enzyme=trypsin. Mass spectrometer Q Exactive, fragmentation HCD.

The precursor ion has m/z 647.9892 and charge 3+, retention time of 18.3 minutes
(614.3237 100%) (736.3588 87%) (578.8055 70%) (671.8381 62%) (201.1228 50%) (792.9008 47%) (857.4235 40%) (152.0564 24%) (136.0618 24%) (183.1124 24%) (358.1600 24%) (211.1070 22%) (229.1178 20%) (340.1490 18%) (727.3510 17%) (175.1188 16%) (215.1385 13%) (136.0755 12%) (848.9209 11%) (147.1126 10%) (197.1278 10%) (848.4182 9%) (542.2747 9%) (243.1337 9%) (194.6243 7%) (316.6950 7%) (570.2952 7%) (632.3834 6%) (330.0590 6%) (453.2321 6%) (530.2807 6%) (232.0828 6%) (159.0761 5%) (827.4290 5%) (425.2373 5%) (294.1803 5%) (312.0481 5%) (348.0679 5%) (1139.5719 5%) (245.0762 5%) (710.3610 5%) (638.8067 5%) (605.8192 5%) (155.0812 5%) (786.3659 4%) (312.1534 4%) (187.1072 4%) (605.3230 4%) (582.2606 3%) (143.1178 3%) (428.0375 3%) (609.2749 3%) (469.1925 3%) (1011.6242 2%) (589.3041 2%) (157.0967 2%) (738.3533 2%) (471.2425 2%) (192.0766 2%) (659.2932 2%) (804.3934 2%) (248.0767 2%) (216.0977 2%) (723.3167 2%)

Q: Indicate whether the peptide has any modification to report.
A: The answer is no.

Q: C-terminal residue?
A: Arginine, symbol R.

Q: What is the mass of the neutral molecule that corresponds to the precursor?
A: Take the m/z, subtract 1.00728, multiply what remains by 3, and you get 1940.946 Da.

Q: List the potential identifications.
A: EVEIEDAPGSAPDRTSLR (near certain, 99%)

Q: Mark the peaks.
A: 155.08 -> internal-PG, 159.08 -> internal-SA, 175.12 -> y1, 201.12 -> a2, 211.11 -> b2-H2O, 215.14 -> internal-EI-CO, 216.10 -> internal-GSA, 229.12 -> b2, 243.13 -> internal-EI, 245.08 -> internal-ED, 316.70 -> y5(2+), 340.15 -> b3-H2O, 358.16 -> b3, 453.23 -> b4-H2O, 471.24 -> b4, 530.28 -> y10(2+), 570.30 -> y11-NH3(2+), 578.81 -> y11(2+), 605.32 -> y12-H2O(2+), 605.82 -> y12-H2O(2+) iso1, 614.32 -> y12(2+), 632.38 -> y5, 671.84 -> y13(2+), 727.35 -> y14-H2O(2+), 736.36 -> y14(2+), 792.90 -> y15(2+), 827.43 -> y7-NH3, 848.42 -> y16-H2O(2+), 848.92 -> y16-H2O(2+) iso1, 857.42 -> y16(2+), 1139.57 -> y11-NH3

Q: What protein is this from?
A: Outer membrane protein assembly factor BamA (bamA, A0A0H3C9L0), residues 413 to 430.

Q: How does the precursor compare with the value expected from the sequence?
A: The m/z calculates to 647.9886, so the error is +0.9 ppm.

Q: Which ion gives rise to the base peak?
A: m/z 614.3237 is assigned as y12(2+), that is, the last 12 residues (APGSAPDRTSLR), charge 2+.

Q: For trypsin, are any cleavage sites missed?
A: Cleavage did not occur after R14; the total is 1.